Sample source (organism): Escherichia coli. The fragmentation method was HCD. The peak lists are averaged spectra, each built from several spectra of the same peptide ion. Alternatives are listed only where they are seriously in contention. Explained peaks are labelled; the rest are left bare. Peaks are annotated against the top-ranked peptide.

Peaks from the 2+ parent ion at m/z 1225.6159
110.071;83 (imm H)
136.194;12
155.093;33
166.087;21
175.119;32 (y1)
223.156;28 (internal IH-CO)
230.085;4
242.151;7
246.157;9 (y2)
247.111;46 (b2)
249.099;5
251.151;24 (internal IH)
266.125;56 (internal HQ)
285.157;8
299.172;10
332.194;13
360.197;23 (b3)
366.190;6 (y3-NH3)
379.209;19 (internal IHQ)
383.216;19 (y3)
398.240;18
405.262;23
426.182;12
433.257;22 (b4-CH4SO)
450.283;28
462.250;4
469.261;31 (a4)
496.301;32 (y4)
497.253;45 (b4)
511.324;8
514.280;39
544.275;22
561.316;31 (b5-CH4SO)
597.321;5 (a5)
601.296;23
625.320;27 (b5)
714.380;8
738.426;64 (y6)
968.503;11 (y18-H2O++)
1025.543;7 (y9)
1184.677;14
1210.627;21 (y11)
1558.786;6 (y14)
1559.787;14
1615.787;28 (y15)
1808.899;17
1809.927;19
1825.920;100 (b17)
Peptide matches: {"VM(ox)IHQPLGGYQGQATDIEIHAR": "99%"}
Modifications: oxidation on M2
Formula: C106H168N32O33S
Intensity explained: 68%
Backbone bonds with an ion: 14 of 21
Species: Escherichia coli